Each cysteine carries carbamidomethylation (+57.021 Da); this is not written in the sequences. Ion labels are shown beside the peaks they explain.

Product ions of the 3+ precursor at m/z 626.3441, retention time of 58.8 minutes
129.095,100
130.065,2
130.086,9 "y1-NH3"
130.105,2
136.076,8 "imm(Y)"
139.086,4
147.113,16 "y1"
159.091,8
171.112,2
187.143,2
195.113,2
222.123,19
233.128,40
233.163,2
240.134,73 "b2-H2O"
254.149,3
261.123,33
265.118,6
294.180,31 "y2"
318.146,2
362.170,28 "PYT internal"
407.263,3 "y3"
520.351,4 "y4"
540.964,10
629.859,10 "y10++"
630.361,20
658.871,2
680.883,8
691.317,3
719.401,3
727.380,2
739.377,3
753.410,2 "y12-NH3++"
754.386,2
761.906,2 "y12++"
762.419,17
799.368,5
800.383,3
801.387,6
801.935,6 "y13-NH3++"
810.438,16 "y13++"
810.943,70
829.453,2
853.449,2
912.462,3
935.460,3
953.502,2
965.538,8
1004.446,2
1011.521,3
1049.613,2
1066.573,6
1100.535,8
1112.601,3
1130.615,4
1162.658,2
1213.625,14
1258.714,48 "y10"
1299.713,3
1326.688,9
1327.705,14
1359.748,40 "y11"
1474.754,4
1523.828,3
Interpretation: EKPYTPEQIRDLIFK - 99%
Modified residues: none; Molecular formula: C87H137N21O25; Precursor error: +0.5 ppm; Matched intensity: 38%; Bond coverage: 8 of 14; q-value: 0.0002; From protein: cysteine--tRNA ligase (SMACR_03362, A0A8S8ZV43); Taxon: Sordaria macrospora

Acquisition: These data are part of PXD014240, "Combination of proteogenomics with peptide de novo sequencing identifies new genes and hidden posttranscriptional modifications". This one is from Sordaria macrospora. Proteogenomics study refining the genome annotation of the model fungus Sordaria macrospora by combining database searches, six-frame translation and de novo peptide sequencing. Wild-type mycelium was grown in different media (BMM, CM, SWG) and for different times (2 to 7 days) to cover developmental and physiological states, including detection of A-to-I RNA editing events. Protein digestion was performed with trypsin.